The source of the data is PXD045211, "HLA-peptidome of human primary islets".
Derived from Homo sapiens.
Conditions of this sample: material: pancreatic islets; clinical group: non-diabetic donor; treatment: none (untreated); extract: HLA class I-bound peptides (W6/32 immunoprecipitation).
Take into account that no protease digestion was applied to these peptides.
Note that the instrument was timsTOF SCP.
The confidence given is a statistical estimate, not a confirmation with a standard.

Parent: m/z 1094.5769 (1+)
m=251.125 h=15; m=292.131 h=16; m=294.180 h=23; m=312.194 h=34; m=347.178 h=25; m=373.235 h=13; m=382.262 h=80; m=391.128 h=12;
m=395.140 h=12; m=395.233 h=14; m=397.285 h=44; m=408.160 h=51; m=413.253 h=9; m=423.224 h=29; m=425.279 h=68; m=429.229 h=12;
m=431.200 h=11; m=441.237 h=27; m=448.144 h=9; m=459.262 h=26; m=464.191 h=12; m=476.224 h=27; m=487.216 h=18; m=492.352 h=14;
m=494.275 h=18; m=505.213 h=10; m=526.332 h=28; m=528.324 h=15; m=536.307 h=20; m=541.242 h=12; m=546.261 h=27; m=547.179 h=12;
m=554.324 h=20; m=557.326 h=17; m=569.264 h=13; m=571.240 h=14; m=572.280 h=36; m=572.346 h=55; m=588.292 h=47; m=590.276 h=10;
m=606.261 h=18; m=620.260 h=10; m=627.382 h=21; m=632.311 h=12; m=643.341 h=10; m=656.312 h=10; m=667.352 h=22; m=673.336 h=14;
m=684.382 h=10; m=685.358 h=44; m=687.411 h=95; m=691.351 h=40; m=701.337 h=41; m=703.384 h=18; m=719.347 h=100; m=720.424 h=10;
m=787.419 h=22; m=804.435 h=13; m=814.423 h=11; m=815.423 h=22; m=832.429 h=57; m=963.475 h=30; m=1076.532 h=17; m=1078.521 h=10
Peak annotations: 687.411 = y6, 408.160 = b3, 505.213 = b4, 606.261 = b5, 719.347 = b6, 832.429 = b7, 963.475 = b8, 572.346 = y5-H2O, 701.337 = b6-H2O, 814.423 = b7-H2O, 251.125 = a2, 691.351 = a6, 804.435 = a7, 294.180 = internal PTL-H2O, 312.194 = internal PTL, 425.279 = internal PTLL, 441.237 = internal EPTL, 459.262 = internal TLLM
Leading candidate: FMEPTLLML
Assignment confidence: very strong, 99%
Alternatives: none close
Formula: C51H83N9O13S2 | Theoretical neutral mass: 1093.5552 Da | Source protein: ATP-binding cassette sub-family F member 1 (ABCF1, Q8NE71) | Residues: 467-475 | Order taken from the database: F1-E3